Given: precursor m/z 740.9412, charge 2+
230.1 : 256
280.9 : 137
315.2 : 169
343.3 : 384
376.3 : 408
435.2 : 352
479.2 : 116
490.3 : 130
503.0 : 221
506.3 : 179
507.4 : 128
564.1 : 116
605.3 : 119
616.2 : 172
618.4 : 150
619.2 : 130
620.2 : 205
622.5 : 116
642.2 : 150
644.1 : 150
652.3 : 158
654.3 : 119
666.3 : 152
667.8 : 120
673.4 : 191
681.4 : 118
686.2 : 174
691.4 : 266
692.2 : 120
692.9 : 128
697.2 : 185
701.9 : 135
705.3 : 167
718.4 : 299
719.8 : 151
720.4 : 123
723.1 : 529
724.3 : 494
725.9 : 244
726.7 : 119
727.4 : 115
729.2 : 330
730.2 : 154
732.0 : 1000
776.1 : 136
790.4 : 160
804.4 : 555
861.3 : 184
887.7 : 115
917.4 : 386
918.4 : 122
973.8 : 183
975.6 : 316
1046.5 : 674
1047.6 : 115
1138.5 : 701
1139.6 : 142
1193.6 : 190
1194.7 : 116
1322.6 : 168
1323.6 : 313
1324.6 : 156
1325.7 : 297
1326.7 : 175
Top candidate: (tmt)-IYNALIEFIR [near certain]
Theoretical neutral mass: 1479.8652 Da
Matched intensity: 46%
Bonds covered: 8 of 9
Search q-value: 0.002
From protein: Threonine--tRNA ligase 1, cytoplasmic (TARS1, P26639)
Taxon: Homo sapiens
Measured neutral mass: 1479.868 Da
Peak assignments: 315.2 -> a1, 343.3 -> b1, 435.2 -> y3, 506.3 -> b2, 564.1 -> y4, 620.2 -> b3, 673.4 -> b4-H2O, 691.4 -> b4, 692.2 -> b4 isotope, 732.0 -> parent-H2O 2+, 790.4 -> y6, 804.4 -> b5, 861.3 -> y7, 917.4 -> b6, 918.4 -> b6 isotope, 975.6 -> y8, 1046.5 -> b7, 1047.6 -> b7 isotope, 1138.5 -> y9, 1139.6 -> y9 isotope, 1193.6 -> b8, 1194.7 -> b8 isotope

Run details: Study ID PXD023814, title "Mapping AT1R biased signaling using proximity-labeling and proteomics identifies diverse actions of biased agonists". Source organism: Homo sapiens. Conditions of this sample: material: cells (streptavidin-enriched proximity-labeled proteins); genotype: doxycycline-inducible AT1R-APEX overexpression; extract: biotin-streptavidin enrichment; method: TMT multiplexed labeling, Orbitrap. Cleavage enzyme: trypsin. Ion dissociation was performed by CID. MS2 resolution: low (0.5 m/z tolerance).